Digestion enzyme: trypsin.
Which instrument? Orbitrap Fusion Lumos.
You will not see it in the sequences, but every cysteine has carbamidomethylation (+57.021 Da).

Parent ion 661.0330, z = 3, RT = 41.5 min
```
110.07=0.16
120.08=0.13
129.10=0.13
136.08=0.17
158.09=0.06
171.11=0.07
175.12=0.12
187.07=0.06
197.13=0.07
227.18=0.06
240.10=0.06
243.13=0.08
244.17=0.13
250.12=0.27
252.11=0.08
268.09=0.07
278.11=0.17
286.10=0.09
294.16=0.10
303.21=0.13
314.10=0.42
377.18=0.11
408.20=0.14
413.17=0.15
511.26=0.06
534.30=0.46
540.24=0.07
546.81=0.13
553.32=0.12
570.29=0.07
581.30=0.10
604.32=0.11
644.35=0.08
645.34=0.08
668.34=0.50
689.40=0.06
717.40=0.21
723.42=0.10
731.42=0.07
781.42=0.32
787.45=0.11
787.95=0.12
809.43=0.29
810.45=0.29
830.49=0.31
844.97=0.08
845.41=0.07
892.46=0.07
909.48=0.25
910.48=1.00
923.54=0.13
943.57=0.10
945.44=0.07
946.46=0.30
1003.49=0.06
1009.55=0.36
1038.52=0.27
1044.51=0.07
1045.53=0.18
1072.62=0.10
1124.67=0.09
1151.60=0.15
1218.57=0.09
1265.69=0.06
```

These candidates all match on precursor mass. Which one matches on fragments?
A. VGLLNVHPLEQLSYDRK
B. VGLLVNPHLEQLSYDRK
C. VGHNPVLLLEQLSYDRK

Answer: C

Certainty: 0.99
Peak identities: {"y(2)": 303.21, "y(4)": 581.30, "y(5)": 668.34, "y(6)": 781.42, "y(7)": 909.48, "y(8)": 1038.52, "y(9)": 1151.60, "y(11)++": 689.40, "y(13)++": 787.45, "b(3)": 294.16, "b(4)": 408.20, "b(6)": 604.32, "b(7)": 717.40, "b(8)": 830.49, "b(9)": 943.57, "b(10)": 1072.62, "y(7)-NH3": 892.46, "a(2)": 129.10, "imm H": 110.07, "imm Y": 136.08, "y(13)++ isotope": 787.95}